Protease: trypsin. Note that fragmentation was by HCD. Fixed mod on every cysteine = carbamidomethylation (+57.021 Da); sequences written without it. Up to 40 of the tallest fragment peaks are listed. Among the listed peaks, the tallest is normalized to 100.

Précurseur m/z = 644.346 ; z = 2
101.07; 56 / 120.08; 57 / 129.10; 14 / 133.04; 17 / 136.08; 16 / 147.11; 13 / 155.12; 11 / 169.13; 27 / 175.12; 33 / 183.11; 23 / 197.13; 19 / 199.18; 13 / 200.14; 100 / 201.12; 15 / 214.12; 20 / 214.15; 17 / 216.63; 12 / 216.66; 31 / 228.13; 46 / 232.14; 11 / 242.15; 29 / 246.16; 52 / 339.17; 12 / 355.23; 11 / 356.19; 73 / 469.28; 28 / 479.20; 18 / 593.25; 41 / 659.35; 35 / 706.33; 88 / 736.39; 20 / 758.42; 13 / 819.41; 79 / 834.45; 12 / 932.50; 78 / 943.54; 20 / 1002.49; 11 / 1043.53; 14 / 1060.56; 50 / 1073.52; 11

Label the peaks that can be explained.
y1 +R 175.12; y2 +G 232.14; y4 +SC 479.20; y5 +N 593.25; y6 +L 706.33; y7 +I 819.41; y8 +L 932.50; y9 +Q 1060.56; b2 +NL 228.13; b3 +Q 356.19; b4 +L 469.28; y9-17 1043.53; b3-17 339.17; a2 200.14; internal LQ-28 214.15; internal LQ 242.15; internal LQL 355.23; imm. Q 101.07; imm. C(cam) 133.04

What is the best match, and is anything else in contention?
NLQLILNSCGR
Est. probability: 99%
Probably mixed in: VNADEVGGEALGR/2 at m/z 643.82, with b2 214.12; y7 659.35; y8 758.42; y10 1002.49; y11 1073.52